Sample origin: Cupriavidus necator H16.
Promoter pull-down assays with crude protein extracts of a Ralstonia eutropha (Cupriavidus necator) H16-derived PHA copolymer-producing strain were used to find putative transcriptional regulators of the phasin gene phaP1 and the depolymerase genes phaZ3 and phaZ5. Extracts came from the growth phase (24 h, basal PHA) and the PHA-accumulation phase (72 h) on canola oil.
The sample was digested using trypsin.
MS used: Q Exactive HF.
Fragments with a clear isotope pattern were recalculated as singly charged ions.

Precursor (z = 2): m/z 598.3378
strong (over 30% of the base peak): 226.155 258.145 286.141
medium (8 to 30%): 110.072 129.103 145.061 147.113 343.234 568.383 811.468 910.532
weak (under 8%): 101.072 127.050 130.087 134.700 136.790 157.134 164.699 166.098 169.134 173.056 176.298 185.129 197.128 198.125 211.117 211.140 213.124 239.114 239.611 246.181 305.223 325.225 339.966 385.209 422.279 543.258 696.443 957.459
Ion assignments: {"a2": 258.15, "int. PK": 226.16, "b2": 286.14, "y9": 910.53, "y8": 811.47, "y1-18": 129.10, "y3": 343.23, "a1": 145.06, "y5": 568.38, "y1": 147.11, "y1-17": 130.09, "y7": 696.44, "int. PV-28": 169.13, "int. PKPV": 422.28, "b3": 385.21, "b1": 173.06, "int. PV": 197.13, "y2": 246.18, "y3-18": 325.23}
Suggested sequence: (+57.02)-DLVDGAPKPVK (confidence 75%); or D(+57.02)LVDGAPKPVK (confidence 10%)
Protein match: Large ribosomal subunit protein bL12 (rplL, Q0K605)
Organism: Cupriavidus necator
Measured neutral mass: 1194.661 Da